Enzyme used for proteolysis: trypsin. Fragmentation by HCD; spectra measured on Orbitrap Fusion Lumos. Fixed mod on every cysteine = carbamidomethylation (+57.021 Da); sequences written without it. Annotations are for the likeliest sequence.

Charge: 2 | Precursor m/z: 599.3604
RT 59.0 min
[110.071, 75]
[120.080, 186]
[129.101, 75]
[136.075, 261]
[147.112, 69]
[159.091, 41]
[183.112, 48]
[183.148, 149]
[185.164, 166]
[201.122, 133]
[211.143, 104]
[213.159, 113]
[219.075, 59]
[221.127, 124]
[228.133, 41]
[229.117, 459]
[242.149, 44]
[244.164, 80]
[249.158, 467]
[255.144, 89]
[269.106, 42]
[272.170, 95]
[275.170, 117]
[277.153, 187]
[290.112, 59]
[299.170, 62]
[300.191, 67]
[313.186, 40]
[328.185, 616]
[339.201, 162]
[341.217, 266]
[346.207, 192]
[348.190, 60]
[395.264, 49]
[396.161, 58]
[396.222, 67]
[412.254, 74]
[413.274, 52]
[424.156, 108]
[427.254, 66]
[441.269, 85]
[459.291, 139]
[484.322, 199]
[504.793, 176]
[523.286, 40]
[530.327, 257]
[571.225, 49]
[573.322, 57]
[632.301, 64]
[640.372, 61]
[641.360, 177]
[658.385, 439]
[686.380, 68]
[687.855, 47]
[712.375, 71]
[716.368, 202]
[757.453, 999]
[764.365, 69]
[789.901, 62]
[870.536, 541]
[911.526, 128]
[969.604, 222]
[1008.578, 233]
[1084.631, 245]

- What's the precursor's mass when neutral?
  1196.706 Da, the result of (m/z minus 1.00728) times 2.

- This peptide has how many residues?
  It has 12 residues.

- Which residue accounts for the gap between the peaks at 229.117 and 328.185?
  Observed difference: 99.068. Matching residue: valine (V). Residue mass: 99.068.

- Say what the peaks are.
  757.453 [y8+], 328.185 [b3+], 870.536 [y9+], 229.117 [b2+], 658.385 [y7+], 341.217 [internal-IVQ], 530.327 [y6+], 1084.631 [y11+], 969.604 [y10+], 346.207 [y4+], 641.360 [y7-NH3+], 185.164 [internal-VI-CO], 459.291 [y5+], 201.122 [a2+], 275.170 [y3+], 213.159 [internal-VI], 441.269 [b4+], 129.101 [y1-H2O+], 412.254 [internal-IVQA], 147.112 [y1+], 300.191 [a3+], 427.254 [internal-DVIV], 299.170 [internal-VQA], 413.274 [a4+], 242.149 [internal-LAG], 228.133 [internal-VQ], 313.186 [internal-QAL]

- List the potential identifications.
  * IDVIVQALAGAK | near certain

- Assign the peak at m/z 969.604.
  The peak at m/z 969.604 is the ion y10+, which here means the last 10 residues (VIVQALAGAK), charge 1+.

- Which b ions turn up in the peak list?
  b2, b3 and b4.

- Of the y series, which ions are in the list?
  y1, y3, y4, y5, y6, y7, y8, y9, y10 and y11.

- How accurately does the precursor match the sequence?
  Theory gives m/z 599.3637; the error is then -5.5 ppm.